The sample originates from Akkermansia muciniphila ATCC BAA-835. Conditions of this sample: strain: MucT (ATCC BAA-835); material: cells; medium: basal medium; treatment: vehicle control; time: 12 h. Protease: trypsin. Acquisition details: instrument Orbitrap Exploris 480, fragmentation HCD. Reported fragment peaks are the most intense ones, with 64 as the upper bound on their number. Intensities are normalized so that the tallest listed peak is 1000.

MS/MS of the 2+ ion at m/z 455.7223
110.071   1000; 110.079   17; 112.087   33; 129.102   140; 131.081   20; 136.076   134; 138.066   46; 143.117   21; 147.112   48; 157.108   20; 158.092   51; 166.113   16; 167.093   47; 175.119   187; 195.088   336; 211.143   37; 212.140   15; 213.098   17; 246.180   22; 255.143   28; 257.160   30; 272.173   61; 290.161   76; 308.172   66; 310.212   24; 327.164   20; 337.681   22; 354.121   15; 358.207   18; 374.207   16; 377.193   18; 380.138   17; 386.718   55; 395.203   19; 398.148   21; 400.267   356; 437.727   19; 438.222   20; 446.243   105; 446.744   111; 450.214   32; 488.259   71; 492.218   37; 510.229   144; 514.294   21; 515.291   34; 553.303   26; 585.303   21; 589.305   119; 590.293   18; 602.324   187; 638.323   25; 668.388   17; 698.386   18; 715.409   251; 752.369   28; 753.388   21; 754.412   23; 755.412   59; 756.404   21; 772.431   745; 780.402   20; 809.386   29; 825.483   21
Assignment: TGYTNAAGR 0.90
PTMs: none; Chemical formula: C37H59N13O14; Monoisotopic mass: 909.4304 Da; Mass error: -0.4 ppm; Explained intensity: 13%; Backbone bonds with an ion: 5 of 8; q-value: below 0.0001; Source protein: Serine-type D-Ala-D-Ala carboxypeptidase (Amuc_0444, B2UNH0); Position in protein: 258-266; Species: Akkermansia muciniphila
Peak labels:
112.087  imm(R-NH3)
131.081  a2
136.076  imm(Y)
157.108  y1-H2O
158.092  y1-NH3
175.119  y1
488.259  y5
589.305  y6
752.369  y7
809.386  y8